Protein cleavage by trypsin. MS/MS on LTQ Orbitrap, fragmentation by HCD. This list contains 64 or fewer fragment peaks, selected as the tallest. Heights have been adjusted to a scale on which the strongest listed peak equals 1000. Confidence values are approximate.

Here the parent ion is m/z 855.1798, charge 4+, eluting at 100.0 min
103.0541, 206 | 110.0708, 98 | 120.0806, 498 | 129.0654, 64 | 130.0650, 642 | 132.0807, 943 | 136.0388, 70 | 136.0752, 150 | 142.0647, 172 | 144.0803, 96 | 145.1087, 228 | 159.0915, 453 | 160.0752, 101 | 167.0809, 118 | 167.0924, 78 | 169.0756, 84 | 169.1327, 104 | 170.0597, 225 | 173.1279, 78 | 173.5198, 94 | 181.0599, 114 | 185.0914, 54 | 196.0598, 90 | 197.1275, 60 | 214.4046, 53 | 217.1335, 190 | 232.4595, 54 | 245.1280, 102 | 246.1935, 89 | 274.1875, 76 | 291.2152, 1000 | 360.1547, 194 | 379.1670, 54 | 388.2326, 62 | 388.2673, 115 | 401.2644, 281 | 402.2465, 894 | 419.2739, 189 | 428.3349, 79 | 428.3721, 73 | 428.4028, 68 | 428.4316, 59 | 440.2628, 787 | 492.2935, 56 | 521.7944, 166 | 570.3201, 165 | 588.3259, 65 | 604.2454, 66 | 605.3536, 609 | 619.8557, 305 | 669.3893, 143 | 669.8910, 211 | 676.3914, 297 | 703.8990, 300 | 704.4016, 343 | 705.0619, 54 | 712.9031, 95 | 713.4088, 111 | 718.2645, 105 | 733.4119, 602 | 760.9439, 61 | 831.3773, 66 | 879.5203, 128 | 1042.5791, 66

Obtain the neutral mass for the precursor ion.
Using (m/z − 1.00728) × 4, the mass is 3416.690 Da.

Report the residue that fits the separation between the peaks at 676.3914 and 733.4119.
Delta = 57.0205; match: glycine (G) (residue mass 57.0215).

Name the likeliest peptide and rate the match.
[+144.1021]-SFIK[+144.1021]DYPVVSIEDPFDQDDWGAWQK[+144.1021] (99%)

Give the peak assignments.
120.0806 F immonium, 129.0654 internal GA, 136.0752 Y immonium, 145.1087 whole tag, 159.0915 W immonium, 169.1327 internal PV-CO, 197.1275 internal PV, 217.1335 internal PF-CO, 245.1280 internal PF, 274.1875 y1-NH3, 291.2152 y1, 360.1547 internal DPF, 388.2326 internal K[+144.1021]D, 401.2644 y2-H2O, 402.2465 y2-NH3, 419.2739 y2, 440.2628 b5^2, 492.2935 b3, 521.7944 b6^2, 570.3201 b7^2, 588.3259 y3-NH3, 605.3536 y3, 619.8557 b8^2, 669.3893 b9^2, 669.8910 b9^2 M+1, 676.3914 y4, 703.8990 b10-H2O^2, 704.4016 b10-H2O^2 M+1, 712.9031 b10^2, 713.4088 b10^2 M+1, 718.2645 internal PFDQDD, 733.4119 y5, 879.5203 b5, 1042.5791 b6

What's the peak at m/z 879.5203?
The ion b5 accounts for m/z 879.5203: the first 5 residues (SFIKD), charge 1+.